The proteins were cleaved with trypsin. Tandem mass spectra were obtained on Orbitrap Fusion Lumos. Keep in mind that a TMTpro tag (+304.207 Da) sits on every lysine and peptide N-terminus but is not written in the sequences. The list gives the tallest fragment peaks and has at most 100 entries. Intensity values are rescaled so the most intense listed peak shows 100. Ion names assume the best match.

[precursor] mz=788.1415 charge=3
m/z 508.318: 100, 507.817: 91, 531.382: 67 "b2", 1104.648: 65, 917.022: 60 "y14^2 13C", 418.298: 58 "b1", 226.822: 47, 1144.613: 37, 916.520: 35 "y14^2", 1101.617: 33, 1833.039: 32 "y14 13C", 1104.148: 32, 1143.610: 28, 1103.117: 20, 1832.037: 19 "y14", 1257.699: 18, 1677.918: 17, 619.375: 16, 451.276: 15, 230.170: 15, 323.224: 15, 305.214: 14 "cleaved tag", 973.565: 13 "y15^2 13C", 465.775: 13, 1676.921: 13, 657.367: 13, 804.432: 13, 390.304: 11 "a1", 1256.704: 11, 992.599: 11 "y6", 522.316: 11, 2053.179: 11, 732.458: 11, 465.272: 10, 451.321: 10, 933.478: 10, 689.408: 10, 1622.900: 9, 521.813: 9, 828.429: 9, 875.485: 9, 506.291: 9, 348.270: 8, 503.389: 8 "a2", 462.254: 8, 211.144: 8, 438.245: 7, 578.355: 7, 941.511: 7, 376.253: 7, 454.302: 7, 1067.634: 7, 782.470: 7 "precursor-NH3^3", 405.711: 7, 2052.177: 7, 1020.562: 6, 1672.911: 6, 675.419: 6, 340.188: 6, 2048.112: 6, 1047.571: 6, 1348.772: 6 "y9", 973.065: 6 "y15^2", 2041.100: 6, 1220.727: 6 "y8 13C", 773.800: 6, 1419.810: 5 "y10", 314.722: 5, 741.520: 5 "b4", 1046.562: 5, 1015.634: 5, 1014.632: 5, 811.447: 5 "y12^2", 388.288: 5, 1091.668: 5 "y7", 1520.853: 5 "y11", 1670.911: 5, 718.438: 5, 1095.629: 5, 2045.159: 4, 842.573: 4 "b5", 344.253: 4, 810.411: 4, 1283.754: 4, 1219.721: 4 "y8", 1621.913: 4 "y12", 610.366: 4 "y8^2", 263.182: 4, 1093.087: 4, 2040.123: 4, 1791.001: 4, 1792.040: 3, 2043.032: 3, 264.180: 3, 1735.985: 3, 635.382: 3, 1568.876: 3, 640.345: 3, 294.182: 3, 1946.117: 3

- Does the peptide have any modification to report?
  No, none to report.

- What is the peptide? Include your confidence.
  #1 LIPLTTAEQVGKWAAR (confidence 99%)